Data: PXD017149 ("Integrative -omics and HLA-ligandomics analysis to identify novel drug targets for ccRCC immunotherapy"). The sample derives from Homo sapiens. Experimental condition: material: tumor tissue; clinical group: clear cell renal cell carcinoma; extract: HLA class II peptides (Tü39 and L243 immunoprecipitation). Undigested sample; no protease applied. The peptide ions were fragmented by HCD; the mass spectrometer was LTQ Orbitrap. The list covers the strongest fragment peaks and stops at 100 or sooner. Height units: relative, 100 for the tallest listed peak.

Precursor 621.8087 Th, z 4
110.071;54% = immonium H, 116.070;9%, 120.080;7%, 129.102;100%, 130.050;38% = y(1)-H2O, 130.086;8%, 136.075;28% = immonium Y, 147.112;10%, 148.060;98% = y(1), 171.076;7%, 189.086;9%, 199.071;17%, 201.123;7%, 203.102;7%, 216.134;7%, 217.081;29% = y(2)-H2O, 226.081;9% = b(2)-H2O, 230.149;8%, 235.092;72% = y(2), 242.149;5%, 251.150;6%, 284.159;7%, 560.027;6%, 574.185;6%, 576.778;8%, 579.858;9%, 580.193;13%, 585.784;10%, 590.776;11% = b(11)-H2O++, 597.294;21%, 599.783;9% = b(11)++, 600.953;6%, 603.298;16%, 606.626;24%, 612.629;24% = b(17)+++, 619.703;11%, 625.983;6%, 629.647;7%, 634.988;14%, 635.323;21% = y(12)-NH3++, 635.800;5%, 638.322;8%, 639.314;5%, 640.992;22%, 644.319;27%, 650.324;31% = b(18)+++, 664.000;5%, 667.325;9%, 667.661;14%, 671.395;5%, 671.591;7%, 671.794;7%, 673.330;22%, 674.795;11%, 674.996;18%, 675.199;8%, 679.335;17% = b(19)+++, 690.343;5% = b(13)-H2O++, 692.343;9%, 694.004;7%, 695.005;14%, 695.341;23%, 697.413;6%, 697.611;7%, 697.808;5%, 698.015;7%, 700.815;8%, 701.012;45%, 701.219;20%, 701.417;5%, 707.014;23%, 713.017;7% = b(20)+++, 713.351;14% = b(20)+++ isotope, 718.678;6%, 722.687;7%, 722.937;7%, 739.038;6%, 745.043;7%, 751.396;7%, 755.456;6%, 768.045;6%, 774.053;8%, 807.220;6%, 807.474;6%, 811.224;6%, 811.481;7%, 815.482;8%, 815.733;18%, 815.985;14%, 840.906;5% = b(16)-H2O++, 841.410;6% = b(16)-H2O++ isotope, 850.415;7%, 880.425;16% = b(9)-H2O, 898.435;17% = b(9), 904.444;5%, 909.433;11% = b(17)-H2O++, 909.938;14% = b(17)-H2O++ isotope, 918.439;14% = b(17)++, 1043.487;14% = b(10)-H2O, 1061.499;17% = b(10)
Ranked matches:
1) ENGGARLAEYHAKATEHLSTLSE (fairly confident)
Modifications: none | Molecular formula: C105H166N32O38 | Organism: Homo sapiens